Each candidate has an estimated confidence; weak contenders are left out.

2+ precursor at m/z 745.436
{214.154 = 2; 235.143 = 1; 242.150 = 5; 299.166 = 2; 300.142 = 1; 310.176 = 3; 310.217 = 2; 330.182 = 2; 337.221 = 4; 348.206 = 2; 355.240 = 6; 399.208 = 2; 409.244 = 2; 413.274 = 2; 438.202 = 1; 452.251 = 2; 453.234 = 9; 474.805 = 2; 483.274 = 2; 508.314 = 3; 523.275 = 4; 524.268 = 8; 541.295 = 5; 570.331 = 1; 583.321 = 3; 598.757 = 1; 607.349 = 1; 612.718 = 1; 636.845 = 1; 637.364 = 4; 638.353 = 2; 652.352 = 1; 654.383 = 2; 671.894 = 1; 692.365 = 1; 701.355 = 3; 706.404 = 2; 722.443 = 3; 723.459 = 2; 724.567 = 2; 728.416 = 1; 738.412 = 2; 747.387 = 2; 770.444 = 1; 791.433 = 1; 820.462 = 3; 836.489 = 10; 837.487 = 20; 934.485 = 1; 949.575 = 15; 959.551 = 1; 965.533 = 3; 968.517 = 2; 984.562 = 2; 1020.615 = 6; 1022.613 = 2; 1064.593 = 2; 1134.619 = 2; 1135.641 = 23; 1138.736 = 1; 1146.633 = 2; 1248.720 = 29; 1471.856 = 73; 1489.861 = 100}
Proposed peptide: QIIDAINK(+86.04)VVYK
Estimated confidence: 0.90
Chemical formula: C69H116N16O20; Cleavages seen: 9 of 11; Protein's organism: Mus musculus; Measured neutral mass: 1488.857 Da
Fragment assignments: 1489.861: p; 1248.720: y(10); 1135.641: y(9); 949.575: y(7); 836.489: y(6); 453.234: b(4)-NH3; 524.268: b(5)-NH3; 1020.615: y(8); 355.240: b(3); 242.150: b(2); 541.295: b(5); 637.364: b(6)-NH3; 337.221: b(3)-H2O; 722.443: y(5); 965.533: b(8)-NH3; 508.314: y(4); 310.176: y(2); 409.244: y(3); 214.154: a(2); 1064.593: b(9)-NH3; 654.383: b(6); 452.251: b(4)-H2O; 413.274: internal-K(+86.04)VV; 483.274: b(8)-NH3²⁺

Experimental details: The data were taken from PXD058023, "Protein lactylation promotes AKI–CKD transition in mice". Sample from Mus musculus. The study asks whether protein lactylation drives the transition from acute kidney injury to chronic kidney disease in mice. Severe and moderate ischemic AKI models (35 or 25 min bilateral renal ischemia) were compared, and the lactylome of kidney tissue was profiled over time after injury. Recorded for this sample: material: kidney. The proteins were cleaved with trypsin. What were the spectra measured on? timsTOF Pro. Multiply charged fragments may be listed at their singly charged m/z, since the data were charge-deconvoluted.